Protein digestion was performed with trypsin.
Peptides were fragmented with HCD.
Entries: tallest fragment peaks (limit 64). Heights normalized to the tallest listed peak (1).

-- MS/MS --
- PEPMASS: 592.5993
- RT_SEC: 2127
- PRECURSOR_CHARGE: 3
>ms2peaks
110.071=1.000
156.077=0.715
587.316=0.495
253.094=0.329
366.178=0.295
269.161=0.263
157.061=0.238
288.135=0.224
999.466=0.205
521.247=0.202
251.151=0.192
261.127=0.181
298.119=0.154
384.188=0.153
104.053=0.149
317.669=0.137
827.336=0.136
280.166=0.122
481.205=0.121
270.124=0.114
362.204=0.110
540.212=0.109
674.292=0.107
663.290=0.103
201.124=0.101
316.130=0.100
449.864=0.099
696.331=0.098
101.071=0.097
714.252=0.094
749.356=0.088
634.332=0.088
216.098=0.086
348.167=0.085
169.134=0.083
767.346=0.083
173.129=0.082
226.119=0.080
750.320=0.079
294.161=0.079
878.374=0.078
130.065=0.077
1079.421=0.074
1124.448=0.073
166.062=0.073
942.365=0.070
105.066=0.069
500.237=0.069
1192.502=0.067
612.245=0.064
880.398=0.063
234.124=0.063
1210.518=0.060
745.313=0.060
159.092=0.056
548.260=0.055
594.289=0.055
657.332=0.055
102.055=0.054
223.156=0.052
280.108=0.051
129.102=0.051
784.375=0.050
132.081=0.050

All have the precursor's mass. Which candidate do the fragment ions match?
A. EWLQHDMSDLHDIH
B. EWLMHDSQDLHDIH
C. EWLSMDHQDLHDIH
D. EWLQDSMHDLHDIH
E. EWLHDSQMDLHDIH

Candidate E: EWLHDSQMDLHDIH. Matched b and y ions: 10 for A, 10 for B, 10 for C, 10 for D and 12 for E.

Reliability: 99%
Fragment assignments: 110.071: imm(H) | 156.077: y1 | 253.094: internal HD | 366.178: y3-18 | 269.161: y2 | 288.135: a2 | 521.247: y4 | 251.151: y2-18 | 261.127: y4(2+) | 298.119: b2-18 | 384.188: y3 | 104.053: imm(M) | 317.669: y5(2+) | 481.205: internal DLHD | 674.292: y11(2+) | 663.290: b5-18 | 316.130: b2 | 449.864: y11(3+) | 101.071: imm(Q) | 749.356: y6 | 634.332: y5 | 216.098: internal SQ | 750.320: b6-18 | 878.374: b7-18 | 1124.448: b9-18 | 1192.502: y10-18 | 880.398: y7 | 1210.518: y10 | 745.313: b12-18(2+) | 159.092: imm(W) | 548.260: b4-18 | 102.055: a1